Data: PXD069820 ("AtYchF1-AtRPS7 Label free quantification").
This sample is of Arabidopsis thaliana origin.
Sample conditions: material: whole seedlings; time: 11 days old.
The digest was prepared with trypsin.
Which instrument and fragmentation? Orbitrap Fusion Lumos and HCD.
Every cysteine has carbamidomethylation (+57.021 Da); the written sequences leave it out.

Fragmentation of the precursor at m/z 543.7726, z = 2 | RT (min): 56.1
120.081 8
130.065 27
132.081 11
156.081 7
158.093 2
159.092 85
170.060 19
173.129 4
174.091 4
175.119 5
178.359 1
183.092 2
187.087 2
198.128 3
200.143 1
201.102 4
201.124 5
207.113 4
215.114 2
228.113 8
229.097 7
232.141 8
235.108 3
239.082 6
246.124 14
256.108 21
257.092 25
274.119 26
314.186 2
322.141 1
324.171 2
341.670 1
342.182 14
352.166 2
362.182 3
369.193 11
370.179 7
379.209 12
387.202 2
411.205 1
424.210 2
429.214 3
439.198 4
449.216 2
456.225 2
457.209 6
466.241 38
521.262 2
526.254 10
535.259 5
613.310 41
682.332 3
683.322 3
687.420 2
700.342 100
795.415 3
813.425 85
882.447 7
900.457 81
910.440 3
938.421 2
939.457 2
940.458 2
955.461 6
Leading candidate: WSLSFSFGR - 99%
PTMs: none | Elemental formula: C52H71N13O13 | Calculated mass: 1085.5294 Da | Precursor error: +1.1 ppm | Explained intensity: 75% | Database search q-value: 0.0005 | Measured neutral mass: 1085.531 Da | Order taken from the database: none
Fragment annotation: Imm-F at 120.081; y1-NH3 at 158.093; Imm-W at 159.092; SL-CO internal at 173.129; y1 at 175.119; SL internal at 201.124; SF-CO internal at 207.113; y2-NH3 at 215.114; y2 at 232.141; SF internal at 235.108; a2 at 246.124; b2-H2O at 256.108; b2 at 274.119; SFS internal at 322.141; y6-H2O(2+) at 341.670; y3-NH3 at 362.182; b3-H2O at 369.193; y3 at 379.209; b3 at 387.202; FSFG internal at 439.198; y4-NH3 at 449.216; b4-H2O at 456.225; y4 at 466.241; precursor-NH3(2+) at 535.259; y5 at 613.310; y6-H2O at 682.332; y6 at 700.342; y7-H2O at 795.415; y7 at 813.425; y8-H2O at 882.447; y8 at 900.457